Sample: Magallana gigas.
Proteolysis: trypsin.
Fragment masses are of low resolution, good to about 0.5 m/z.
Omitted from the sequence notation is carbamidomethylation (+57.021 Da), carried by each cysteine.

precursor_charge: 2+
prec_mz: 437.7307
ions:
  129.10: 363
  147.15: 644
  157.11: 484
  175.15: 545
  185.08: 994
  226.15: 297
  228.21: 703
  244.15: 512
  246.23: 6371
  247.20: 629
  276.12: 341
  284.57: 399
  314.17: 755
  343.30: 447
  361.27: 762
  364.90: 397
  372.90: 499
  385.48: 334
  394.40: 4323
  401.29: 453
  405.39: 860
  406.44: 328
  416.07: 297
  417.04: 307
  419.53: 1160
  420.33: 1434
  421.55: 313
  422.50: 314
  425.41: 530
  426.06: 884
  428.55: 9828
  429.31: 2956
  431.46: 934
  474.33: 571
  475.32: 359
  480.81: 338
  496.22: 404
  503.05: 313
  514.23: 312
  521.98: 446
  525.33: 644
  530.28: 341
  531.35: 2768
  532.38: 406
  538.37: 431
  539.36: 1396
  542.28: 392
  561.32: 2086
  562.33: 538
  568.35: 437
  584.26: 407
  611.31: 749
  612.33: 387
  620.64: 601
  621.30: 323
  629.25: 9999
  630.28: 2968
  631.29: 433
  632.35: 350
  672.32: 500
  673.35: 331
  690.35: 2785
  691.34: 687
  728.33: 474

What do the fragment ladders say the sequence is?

The precursor ion at m/z 437.7307 carries charge 2+, so its neutral mass is 873.447 Da.

y ladder as read from the C-terminus, with water plus a proton (19.018) as the base:
y1 147.15: +128.13 = K/Q
y2 246.23: +99.08 = V
y3 361.27: +115.04 = D
y4 474.33: +113.06 = L/I
y5 561.32: +86.99 = S
y6 690.35: +129.03 = E
The last y ion falls 184.10 short of MH+, which corresponds to a mass that would fit A + L/I, or P + S

b ions read from the N-terminal end; the starting point is a proton (1.007):
b2 185.08: +184.07 = a mass that would fit A + L/I, or P + S
b3 314.17: +129.09 = E
b4 401.29: +87.12 = S
b5 514.23: +112.94 = L/I
b6 629.25: +115.02 = D
b7 728.33: +99.08 = V
Taking water and the last b ion from MH+ leaves 128.11 = K/Q

Reading, N- to C-terminus: [184.07]ESLDV(K/Q) (unresolved stretches are given as masses). L stands for leucine or isoleucine, which have the same mass.

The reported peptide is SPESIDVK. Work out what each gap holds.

SP accounts for the 184.07 gap (calc. 184.085).
Peptide mass: 873.444 Da (calculated).

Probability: 0.99
Interpreted peaks: y1+ (147.15); y2+ (246.23); y3+ (361.27); y4+ (474.33); y5+ (561.32); y6+ (690.35); y7++ (394.40); b2+ (185.08); b3+ (314.17); b4+ (401.29); b5+ (514.23); b6+ (629.25); b7+ (728.33); y1-H2O+ (129.10); y2-H2O+ (228.21); b5-H2O+ (496.22); b6-H2O+ (611.31); a2+ (157.11); parent-H2O++ (428.55); y5+ iso1 (562.33); b6-H2O+ iso1 (612.33); b6+ iso1 (630.28); y6+ iso1 (691.34)